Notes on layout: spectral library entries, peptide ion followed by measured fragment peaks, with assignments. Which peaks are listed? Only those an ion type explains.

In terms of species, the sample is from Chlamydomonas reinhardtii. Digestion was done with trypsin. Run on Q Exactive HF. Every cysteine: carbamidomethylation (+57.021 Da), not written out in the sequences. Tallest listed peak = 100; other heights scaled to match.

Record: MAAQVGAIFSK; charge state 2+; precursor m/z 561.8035
104.053 / 4 imm M
120.081 / 13 imm F
147.113 / 6 y1
200.103 / 6 internal AQ
203.085 / 16 b2
216.133 / 2 y2-H2O
234.145 / 8 y2
242.150 / 8 internal GAI
274.121 / 9 b3
299.171 / 3 internal AQV
381.213 / 26 y3
402.176 / 10 b4
494.301 / 19 y4
622.354 / 73 y6
721.424 / 85 y7
920.516 / 100 y9
Probability correct: 99%

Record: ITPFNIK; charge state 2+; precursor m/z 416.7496
120.081 / 8 imm F
129.102 / 7 y1-H2O
130.086 / 2 y1-NH3
147.112 / 5 y1
187.144 / 19 a2
215.139 / 9 b2
217.133 / 5 internal PF-CO
245.128 / 8 internal PF
261.156 / 4 y4++
262.119 / 5 internal FN
359.171 / 58 internal PFN
374.240 / 14 y3
472.253 / 14 internal PFNI
521.308 / 39 y4
618.361 / 100 y5
719.398 / 10 y6
Probability correct: 95%